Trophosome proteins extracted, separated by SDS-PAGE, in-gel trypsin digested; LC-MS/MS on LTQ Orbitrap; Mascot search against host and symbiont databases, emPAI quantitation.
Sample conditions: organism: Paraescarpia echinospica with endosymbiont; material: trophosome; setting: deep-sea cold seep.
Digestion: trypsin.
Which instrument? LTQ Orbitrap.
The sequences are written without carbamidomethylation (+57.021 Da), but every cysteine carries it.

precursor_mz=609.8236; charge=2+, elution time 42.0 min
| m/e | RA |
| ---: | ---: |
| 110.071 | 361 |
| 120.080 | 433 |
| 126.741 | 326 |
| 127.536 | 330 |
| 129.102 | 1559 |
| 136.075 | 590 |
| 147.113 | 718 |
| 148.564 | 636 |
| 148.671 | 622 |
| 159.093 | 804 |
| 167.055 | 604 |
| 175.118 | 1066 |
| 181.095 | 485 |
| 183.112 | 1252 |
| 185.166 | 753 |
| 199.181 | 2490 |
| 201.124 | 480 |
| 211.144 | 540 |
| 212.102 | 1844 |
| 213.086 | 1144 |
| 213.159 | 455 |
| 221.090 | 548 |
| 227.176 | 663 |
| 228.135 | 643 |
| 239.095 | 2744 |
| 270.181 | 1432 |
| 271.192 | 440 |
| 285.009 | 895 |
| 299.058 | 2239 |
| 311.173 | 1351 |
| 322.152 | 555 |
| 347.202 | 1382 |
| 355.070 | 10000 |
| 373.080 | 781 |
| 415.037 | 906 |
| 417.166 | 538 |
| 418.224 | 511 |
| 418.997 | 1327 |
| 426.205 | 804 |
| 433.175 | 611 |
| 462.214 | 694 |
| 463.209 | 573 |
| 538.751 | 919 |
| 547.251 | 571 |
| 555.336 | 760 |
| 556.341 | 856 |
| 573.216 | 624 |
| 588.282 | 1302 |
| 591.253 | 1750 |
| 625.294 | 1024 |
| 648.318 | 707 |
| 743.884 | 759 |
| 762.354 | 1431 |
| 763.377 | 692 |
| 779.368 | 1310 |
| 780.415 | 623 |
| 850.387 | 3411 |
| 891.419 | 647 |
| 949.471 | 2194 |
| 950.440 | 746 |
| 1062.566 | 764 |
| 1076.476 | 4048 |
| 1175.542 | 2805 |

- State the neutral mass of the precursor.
  Using (m/z − 1.00728) × 2, the mass is 1217.633 Da.

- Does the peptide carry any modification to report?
  No, none.

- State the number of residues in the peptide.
  Length: 12 residues.

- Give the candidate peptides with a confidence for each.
  GVIVAMTEAEAK
Probability: 99%
Alternatives: n/a

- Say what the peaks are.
  850.387 (y8); 949.471 (y9); 129.102 (a2); 270.181 (b3); 779.368 (y7); 1062.566 (y10); 147.113 (y1); 648.318 (y6); 418.224 (y4); 201.124 (y2-17)